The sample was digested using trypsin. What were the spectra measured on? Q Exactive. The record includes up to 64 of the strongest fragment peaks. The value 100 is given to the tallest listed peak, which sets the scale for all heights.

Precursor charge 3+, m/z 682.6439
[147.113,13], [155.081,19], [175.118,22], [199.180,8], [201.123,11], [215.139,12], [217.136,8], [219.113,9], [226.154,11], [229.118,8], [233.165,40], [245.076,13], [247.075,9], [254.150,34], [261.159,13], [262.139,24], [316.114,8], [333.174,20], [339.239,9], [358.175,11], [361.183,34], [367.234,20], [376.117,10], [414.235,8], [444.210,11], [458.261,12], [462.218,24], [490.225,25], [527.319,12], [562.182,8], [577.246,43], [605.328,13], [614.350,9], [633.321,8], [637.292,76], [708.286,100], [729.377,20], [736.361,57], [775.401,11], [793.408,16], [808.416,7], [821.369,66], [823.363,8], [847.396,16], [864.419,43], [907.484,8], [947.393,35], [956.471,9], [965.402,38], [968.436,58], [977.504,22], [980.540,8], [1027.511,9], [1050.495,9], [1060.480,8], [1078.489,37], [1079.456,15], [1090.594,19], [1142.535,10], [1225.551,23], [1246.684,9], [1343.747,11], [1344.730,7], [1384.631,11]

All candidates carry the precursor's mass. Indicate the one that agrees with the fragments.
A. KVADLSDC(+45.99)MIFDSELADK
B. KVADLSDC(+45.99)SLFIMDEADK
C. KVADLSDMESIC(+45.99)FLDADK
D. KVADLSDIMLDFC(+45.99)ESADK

Choice B, KVADLSDC(+45.99)SLFIMDEADK.

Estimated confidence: 99%
Peaks accounted for: y1 (147.113), y2 (262.139), y3 (333.174), y4 (462.218), y5 (577.246), y6 (708.286), y7 (821.369), y8 (968.436), b4 (414.235), b5 (527.319), b6 (614.350), b7 (729.377), b9 (965.402), b10 (1078.489), b11 (1225.551), y4-H2O (444.210), b9-H2O (947.393), b10-H2O (1060.480), a10 (1050.495), int. LS (201.123), int. DL (229.118), int. LF-CO (233.165), int. DE (245.076), int. MD (247.075), int. LF (261.159), int. DEA (316.114), int. MDE (376.117)